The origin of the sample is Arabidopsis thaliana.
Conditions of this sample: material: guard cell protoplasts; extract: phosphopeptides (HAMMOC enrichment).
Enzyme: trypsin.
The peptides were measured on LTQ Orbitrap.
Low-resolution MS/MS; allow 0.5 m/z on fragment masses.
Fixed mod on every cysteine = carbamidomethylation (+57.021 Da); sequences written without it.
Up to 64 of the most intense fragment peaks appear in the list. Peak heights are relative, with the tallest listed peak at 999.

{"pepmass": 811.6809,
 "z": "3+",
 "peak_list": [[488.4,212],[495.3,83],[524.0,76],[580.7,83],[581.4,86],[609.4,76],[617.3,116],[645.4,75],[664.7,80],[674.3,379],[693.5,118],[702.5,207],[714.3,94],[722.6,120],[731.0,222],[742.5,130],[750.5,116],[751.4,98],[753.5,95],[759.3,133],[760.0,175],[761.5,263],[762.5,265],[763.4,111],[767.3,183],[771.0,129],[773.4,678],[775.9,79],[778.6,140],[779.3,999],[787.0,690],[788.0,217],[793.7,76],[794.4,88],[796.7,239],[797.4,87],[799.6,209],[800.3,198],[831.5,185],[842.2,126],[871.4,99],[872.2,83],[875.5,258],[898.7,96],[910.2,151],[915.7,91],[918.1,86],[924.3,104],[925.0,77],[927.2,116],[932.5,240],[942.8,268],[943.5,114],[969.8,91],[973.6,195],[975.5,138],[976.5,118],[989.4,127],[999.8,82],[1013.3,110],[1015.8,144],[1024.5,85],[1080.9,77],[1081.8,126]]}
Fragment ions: {"488.4": "y4", "617.3": "y5 +E", "674.3": "y6 +G", "761.5": "y7 +S", "875.5": "y9 +GG", "932.5": "y10 +G", "989.4": "y11 +G", "524.0": "y12++ +G", "609.4": "y15++ +GGG", "927.2": "y22++", "973.6": "b23++", "645.4": "b15-H3PO4++", "702.5": "b17-H3PO4++", "731.0": "b18-H3PO4++", "831.5": "b21-H3PO4++", "1024.5": "b25-H3PO4++", "1080.9": "b26-H3PO4++", "871.4": "a9 or b21-H2O++", "779.3": "precursor-H3PO4+++"}
Sequences that fit:
- KIS[Phospho]GDGGFGSDDGGGGGGGGSGESILR [65%]
- KISGDGGFGS[Phospho]DDGGGGGGGGSGESILR [35%]
The fragments leave the site open.
Neutral mass: 2432.021 Da